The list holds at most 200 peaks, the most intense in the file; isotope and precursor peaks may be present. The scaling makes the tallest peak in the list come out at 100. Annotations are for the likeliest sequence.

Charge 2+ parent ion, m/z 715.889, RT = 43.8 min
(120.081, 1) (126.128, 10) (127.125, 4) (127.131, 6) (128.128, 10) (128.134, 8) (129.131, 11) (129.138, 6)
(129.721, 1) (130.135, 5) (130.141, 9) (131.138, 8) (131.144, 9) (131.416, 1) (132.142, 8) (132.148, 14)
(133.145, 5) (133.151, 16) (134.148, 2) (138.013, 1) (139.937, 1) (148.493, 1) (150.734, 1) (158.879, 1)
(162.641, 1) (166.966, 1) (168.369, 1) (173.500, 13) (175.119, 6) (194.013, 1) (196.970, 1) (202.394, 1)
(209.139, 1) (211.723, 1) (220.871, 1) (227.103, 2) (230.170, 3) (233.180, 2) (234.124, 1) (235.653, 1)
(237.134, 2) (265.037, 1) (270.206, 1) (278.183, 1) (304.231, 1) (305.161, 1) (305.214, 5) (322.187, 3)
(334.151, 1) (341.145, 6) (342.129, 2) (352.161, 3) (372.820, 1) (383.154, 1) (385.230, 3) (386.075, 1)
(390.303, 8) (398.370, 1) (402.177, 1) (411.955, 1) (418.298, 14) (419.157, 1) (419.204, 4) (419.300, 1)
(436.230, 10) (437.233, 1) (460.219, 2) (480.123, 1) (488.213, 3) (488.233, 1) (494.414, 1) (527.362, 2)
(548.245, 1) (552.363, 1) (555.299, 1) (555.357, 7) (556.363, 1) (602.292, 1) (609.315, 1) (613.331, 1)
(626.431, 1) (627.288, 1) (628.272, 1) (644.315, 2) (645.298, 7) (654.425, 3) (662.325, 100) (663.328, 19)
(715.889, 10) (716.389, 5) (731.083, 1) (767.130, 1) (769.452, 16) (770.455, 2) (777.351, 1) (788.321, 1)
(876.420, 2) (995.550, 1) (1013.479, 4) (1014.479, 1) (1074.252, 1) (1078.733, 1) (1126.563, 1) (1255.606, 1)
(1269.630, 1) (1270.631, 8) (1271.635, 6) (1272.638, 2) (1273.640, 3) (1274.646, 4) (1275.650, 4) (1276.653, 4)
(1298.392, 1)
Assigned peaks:
ion	m/z
y1	175.119
y2	322.187
y3	436.230
y5	662.325
y6	777.351
y7	876.420
y8	1013.479
b1	418.298
b2	555.357
b3	654.425
b4	769.452
b4^2+	385.230
b6	995.550
b7^2+	555.299
y2-NH3	305.161
y3-NH3	419.204
y4-NH3	548.245
y5-H2O	644.315
y5-NH3	645.298
a1	390.303
a2	527.362
a3	626.431
precursor^2+	715.889
int. HV-CO	209.139
int. PE	227.103
int. HV	237.134
int. PEN	341.145
int. DPE	342.129
int. HVD	352.161
int. PENF	488.213
immonium F	120.081
tag ion	305.214
reporter	126.128
reporter	127.125
reporter	127.131
reporter	128.128
reporter	128.134
reporter	129.131
reporter	129.138
reporter	130.135
reporter	130.141
reporter	131.138
reporter	131.144
reporter	132.142
reporter	132.148
reporter	133.145
reporter	133.151
reporter	134.148
b1 isotope	419.300
y3 isotope	437.233
b2 isotope	556.363
y5 isotope	663.328
precursor^2+ isotope	716.389
b4 isotope	770.455
y8 isotope	1014.479
Candidates, best first:
1. (+304.21)-LHVDPENFR (confidence 99%)
Modifications: a TMTpro tag on the N-terminus
Chemical formula: C58[13C]7H100N16[15N]2O18
Theoretical neutral mass: 1429.7639 Da
Intensity explained: 81%
Residues the ladder does not order: P5-E6

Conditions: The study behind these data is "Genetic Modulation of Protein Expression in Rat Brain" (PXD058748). The biological source of the sample is Rattus norvegicus. Experimental condition: material: whole brain. Protease for the digest: trypsin. The instrument was Orbitrap Fusion, and the fragmentation method was HCD.